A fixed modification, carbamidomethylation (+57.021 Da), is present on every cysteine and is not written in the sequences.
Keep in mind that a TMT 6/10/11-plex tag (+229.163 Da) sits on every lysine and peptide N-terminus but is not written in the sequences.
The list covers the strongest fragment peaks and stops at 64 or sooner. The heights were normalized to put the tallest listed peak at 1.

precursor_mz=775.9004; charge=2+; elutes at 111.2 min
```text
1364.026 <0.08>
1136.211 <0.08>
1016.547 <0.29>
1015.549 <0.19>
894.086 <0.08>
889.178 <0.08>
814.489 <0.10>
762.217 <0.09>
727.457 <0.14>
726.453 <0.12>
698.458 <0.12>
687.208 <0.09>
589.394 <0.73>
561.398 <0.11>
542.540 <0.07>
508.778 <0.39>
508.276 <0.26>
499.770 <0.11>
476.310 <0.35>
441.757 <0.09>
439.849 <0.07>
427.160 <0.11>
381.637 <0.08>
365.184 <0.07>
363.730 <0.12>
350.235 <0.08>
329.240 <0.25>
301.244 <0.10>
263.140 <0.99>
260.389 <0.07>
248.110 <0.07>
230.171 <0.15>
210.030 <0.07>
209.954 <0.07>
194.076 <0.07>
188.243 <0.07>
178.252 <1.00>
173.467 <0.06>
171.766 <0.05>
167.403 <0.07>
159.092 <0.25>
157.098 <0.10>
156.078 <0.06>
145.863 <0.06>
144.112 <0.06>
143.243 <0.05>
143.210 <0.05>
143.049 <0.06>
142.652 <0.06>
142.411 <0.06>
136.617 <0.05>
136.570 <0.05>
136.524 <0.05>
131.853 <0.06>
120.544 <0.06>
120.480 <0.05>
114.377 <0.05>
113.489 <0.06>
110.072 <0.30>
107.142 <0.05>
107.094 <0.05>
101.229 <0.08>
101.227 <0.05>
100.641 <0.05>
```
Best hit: VFLHSSDWSPF
Match probability: 99%
Precursor error: +6.1 ppm
Explained intensity: 46%
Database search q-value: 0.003
Observed mass: 1549.786 Da
Peak assignments: 263.140 (y_2); 329.240 (b_1); 476.310 (b_2); 589.394 (b_3); 726.453 (b_4); 1015.549 (b_7); 508.276 (b_7++); 441.757 (b_6-H2O++); 301.244 (a_1); 561.398 (a_3); 698.458 (a_4); 427.160 (int. HSSD); 110.072 (imm. H); 159.092 (imm. W); 230.171 (whole tag)

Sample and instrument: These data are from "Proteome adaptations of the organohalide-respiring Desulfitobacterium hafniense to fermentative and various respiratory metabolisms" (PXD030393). The sample analysed here came from Desulfitobacterium hafniense DCB-2. Digested with trypsin. Instrument: Orbitrap Fusion Lumos (fragmentation by HCD).